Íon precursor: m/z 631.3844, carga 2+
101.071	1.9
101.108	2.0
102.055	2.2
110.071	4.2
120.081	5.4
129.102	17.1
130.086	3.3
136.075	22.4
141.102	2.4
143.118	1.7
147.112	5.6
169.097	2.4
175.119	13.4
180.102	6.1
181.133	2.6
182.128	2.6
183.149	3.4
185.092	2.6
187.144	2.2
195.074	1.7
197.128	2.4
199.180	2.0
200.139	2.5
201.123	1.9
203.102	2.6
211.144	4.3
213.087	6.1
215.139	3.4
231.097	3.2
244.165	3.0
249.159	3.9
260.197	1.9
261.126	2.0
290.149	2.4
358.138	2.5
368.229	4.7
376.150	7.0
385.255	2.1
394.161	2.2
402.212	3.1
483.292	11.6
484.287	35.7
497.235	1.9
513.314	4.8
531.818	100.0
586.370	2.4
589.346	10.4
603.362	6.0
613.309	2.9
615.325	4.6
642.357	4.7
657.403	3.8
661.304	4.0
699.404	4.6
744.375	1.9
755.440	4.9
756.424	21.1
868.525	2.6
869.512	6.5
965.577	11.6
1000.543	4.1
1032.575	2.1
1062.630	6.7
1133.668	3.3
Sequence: KAPPLLEGAPLR 99%
Modified residues: none
Molecular formula: C58H100N16O15
Theoretical neutral mass: 1260.7554 Da
Precursor error: -0.9 ppm
Bonds covered: 9 of 11
Peaks accounted for: y_1 +R (175.119) | y_3 +PL (385.255) | y_5 +GA (513.314) | y_6 +E (642.357) | y_7 +L (755.440) | y_8 +L (868.525) | y_9 +P (965.577) | y_9^2 (483.292) | y_10 +P (1062.630) | y_10^2 (531.818) | y_11 +A (1133.668) | b_2 +KA (200.139) | y_3-NH3 (368.229) | b_2-H2O (182.128) | a_1 (101.108) | AP-CO internal (141.102) | AP internal (169.097) | PL-CO internal (183.149) | PL internal (211.144) | immonium E (102.055)

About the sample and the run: The biological material was derived from Homo sapiens. Recorded for this sample: material: cell line; strain: TYKNUCP. The enzyme used for digestion was trypsin. Tandem mass spectra were obtained by HCD.